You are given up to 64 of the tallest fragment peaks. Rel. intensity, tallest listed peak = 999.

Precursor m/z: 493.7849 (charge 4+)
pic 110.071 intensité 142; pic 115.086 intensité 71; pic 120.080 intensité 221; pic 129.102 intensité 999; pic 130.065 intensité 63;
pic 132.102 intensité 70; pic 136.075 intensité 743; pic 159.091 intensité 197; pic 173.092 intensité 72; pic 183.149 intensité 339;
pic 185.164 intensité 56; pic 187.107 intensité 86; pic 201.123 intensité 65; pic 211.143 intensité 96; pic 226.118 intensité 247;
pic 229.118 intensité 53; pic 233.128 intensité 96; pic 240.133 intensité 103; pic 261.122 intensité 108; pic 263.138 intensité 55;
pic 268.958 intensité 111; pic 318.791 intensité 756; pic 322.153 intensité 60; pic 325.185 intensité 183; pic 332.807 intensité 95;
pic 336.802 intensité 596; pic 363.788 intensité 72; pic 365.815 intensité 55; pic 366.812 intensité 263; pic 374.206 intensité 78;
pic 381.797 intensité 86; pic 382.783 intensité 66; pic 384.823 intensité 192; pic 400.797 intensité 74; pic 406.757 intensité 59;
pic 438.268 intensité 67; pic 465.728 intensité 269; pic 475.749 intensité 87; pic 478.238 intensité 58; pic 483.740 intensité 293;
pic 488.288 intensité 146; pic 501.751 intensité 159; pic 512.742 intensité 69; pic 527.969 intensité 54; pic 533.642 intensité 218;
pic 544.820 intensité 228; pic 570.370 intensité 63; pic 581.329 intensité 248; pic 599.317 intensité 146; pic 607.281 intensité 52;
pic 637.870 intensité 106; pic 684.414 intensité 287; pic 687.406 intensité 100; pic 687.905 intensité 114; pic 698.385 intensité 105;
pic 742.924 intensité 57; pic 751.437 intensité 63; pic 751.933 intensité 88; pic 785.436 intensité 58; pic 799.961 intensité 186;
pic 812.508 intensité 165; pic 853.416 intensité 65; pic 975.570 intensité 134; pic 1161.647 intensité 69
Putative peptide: YPIPQVIWYKNGRPLK [0.99]
Formula: C96H146N24O21 | Monoisotopic mass: 1971.1094 Da | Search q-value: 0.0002 | Taxon: Homo sapiens | Measured neutral mass: 1971.110 Da
Identified fragments: 129.102 y1-H2O; 136.075 imm(Y); 159.091 imm(W); 233.128 a2; 261.122 b2; 325.185 int(PQV); 374.206 b3; 406.757 y7^2+; 438.268 int(IPQV); 488.288 y8^2+; 533.642 y13^3+; 570.370 y5; 581.329 y9^2+; 599.317 b5; 637.870 y10^2+; 684.414 y6; 687.406 y11^2+; 687.905 y11^2+ iso1; 698.385 b6; 742.924 y12-NH3^2+; 751.437 y12^2+; 751.933 y12^2+ iso1; 799.961 y13^2+; 812.508 y7; 975.570 y8; 1161.647 y9

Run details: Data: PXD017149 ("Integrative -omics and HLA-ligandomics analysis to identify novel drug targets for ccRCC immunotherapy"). This one is from Homo sapiens. The sample: material: tumor tissue; clinical group: clear cell renal cell carcinoma; extract: HLA class II peptides (Tü39 and L243 immunoprecipitation). A protease was not used on the sample before the peptides were measured. Tandem mass spectra were obtained on LTQ Orbitrap by means of HCD fragmentation.